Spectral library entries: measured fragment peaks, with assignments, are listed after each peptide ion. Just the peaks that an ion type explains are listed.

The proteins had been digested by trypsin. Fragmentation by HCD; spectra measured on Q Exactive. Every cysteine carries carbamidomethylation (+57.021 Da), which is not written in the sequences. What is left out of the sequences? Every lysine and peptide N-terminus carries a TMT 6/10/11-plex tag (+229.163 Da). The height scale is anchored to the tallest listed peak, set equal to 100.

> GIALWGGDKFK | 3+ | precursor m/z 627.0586
120.082/39 = imm. F
159.093/26 = imm. W
230.173/100 = whole tag
259.200/7 = a1+
287.195/25 = b1+
372.284/14 = a2+
376.280/47 = y1+
400.280/27 = b2+
440.809/30 = y3++
471.318/53 = b3+
523.348/11 = y2+
555.345/14 = y6++
584.405/34 = b4+
648.387/12 = y7++
1109.683/11 = y6+
Reliability: 99%

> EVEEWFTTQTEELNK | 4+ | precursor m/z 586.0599
101.072/11 = imm. Q
102.056/26 = imm. E
120.082/82 = imm. F
159.093/91 = imm. W
175.110/5 = internal TT-CO
185.094/11 = internal TT-H2O
203.105/8 = internal TT
212.105/12 = internal TQ-H2O
213.089/10 = internal TE-H2O
230.116/9 = internal TQ
230.172/50 = whole tag
231.100/7 = internal TE
231.114/6 = internal FT-H2O
241.084/7 = internal EE-H2O
249.126/6 = internal FT
259.095/5 = internal EE
313.154/9 = internal TTQ-H2O
331.164/6 = internal TTQ
331.221/7 = a1+
342.133/4 = internal TEE-H2O
359.216/22 = b1+
360.144/4 = internal TEE
376.279/44 = y1+
430.290/7 = a2+
458.286/21 = b2+
473.296/17 = y2-NH3+
490.324/84 = y2+
559.333/7 = a3+
603.408/26 = y3+
688.378/18 = a4+
716.373/100 = b4+
732.453/15 = y4+
861.494/6 = y5+
874.459/12 = a5+
902.454/39 = b5+
962.545/10 = y6+
1049.523/10 = b6+
1132.556/3 = b7-H2O+
1150.575/5 = b7+
Reliability: 99%